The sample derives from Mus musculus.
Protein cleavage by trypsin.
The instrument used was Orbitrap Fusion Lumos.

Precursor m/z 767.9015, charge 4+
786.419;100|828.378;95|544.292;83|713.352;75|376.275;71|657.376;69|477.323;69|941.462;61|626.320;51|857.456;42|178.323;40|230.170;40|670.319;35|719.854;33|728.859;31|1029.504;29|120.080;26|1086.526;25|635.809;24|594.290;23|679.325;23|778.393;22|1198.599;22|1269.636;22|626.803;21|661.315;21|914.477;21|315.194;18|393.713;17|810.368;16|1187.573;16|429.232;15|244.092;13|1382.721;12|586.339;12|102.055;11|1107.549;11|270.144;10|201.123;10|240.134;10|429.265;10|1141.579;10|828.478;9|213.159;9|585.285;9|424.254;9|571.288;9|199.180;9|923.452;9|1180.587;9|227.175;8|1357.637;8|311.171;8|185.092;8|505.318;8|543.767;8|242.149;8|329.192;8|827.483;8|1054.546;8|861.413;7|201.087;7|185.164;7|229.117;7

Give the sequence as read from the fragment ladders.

The precursor appears at m/z 767.9015 with charge 4+; its neutral mass is 3067.577 Da.

The y series goes from the C-terminus, and its starting value is water plus a proton (19.018):
y1 376.275: +357.257 = K(+229.16)
y2 477.323: +101.048 = T
y3 626.320: +148.997 = C(+45.99)
y4 713.352: +87.032 = S
y5 828.378: +115.026 = D
y6 941.462: +113.084 = L/I
y7 1054.546: +113.084 = L/I
y8 1141.579: +87.033 = S
y9 1198.599: +57.020 = G
y10 1269.636: +71.037 = A
y11 1382.721: +113.085 = L/I
Going from the last y ion to the whole peptide (MH+): 1685.86 = residues not identified by this step

Reading the b ions from the N-terminus, with a proton (1.007) as the start:
b2 429.265: +428.258 = a gap that may be A + Q, after taking off the terminal +229.16 (this step gives no order)
b3 544.292: +115.027 = D
b4 657.376: +113.084 = L/I
b5 786.419: +129.043 = E
b6 857.456: +71.037 = A
b7 914.477: +57.021 = G
b8 1029.504: +115.027 = D
b9 1086.526: +57.022 = G
b10 1187.573: +101.047 = T

Across the two ladders, b 1187.573 to the complement of y 1382.721: 499.30 = residues not identified by this step

Together the steps give [428.258 Da]DLEAGDGT[499.30 Da]LAGSLLDSC(mmts)TK(tmt), with each open stretch written as its mass. L = Leu or Ile.

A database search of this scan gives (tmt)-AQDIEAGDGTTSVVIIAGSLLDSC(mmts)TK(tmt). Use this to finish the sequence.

Gap 428.258 -> (tmt)-AQ (428.259)
Gap 499.30 -> TSVVI (499.301)
Total: 3067.582 Da calculated, 3067.577 Da from the precursor.

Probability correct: 99%
Fragment matches:
| m/z | ion |
|---|---|
| 376.275 | y1 |
| 477.323 | y2 |
| 626.320 | y3 |
| 713.352 | y4 |
| 828.378 | y5 |
| 941.462 | y6 |
| 1054.546 | y7 |
| 1141.579 | y8 |
| 571.288 | y8²⁺ |
| 1198.599 | y9 |
| 1269.636 | y10 |
| 1382.721 | y11 |
| 429.265 | b2 |
| 544.292 | b3 |
| 657.376 | b4 |
| 786.419 | b5 |
| 857.456 | b6 |
| 914.477 | b7 |
| 1029.504 | b8 |
| 1086.526 | b9 |
| 1187.573 | b10 |
| 810.368 | y5-H2O |
| 923.452 | y6-H2O |
| 1180.587 | y9-H2O |
| 626.803 | y10-NH3²⁺ |
| 1357.637 | b12-H2O |
| 185.164 | VI-CO internal |
| 199.180 | II-CO internal |
| 201.087 | EA internal |
| 201.123 | SL internal |
| 213.159 | VI internal |
| 227.175 | II internal |
| 229.117 | DI internal |
| 242.149 | IAG internal |
| 244.092 | QD internal |
| 429.232 | SLLD internal |
| 102.055 | imm. E |
| 230.170 | whole tag |